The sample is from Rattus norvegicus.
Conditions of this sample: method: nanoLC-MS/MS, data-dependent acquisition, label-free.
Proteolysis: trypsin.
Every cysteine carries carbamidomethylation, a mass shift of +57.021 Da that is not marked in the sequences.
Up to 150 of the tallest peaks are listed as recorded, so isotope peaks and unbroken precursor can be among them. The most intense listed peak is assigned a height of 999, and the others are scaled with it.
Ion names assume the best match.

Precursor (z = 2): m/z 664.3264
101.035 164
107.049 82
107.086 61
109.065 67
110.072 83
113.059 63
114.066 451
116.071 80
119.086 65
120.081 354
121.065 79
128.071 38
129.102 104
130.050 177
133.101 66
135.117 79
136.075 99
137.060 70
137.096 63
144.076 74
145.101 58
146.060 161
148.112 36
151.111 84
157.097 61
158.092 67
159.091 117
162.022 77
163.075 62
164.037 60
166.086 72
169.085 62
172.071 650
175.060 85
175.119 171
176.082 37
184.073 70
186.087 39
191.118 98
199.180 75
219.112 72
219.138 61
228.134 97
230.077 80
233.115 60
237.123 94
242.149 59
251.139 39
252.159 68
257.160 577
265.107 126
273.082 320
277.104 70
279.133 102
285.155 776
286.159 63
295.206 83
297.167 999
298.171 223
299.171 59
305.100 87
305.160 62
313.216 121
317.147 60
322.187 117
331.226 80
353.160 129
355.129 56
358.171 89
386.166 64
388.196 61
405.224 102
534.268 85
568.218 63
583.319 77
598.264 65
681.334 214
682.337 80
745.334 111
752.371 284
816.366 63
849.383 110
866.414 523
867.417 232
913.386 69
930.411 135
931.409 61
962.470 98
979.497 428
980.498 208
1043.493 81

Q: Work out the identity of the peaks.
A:
101.035 b1
120.081 Imm-F
144.076 a2
158.092 y1-NH3
172.071 b2
175.119 y1
257.160 a3
285.155 b3
286.159 b3 iso1
299.171 int. LNA
305.160 y2-NH3
322.187 y2
405.224 y3-CH4SO
534.268 y4-CH4SO
583.319 b6
598.264 y4
681.334 y5-CH4SO
682.337 y5-CH4SO iso1
745.334 y5
752.371 y6-CH4SO
816.366 y6
866.414 y7-CH4SO
867.417 y7-CH4SO iso1
913.386 y7-NH3
930.411 y7
931.409 y7 iso1
979.497 y8-CH4SO
980.498 y8-CH4SO iso1
1043.493 y8

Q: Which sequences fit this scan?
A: [Carbamyl]-GAILNAFEM[Oxidation]FR
Conf.: 0.90
Other candidates: none in contention

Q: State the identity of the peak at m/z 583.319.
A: m/z 583.319 is labelled b6, which refers to the first 6 residues (GAILNA), charge 1+.

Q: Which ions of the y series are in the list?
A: y1, y2, y4, y5, y6, y7 and y8.

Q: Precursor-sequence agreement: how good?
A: Against the calculated m/z of 664.3268, the error is -0.6 ppm.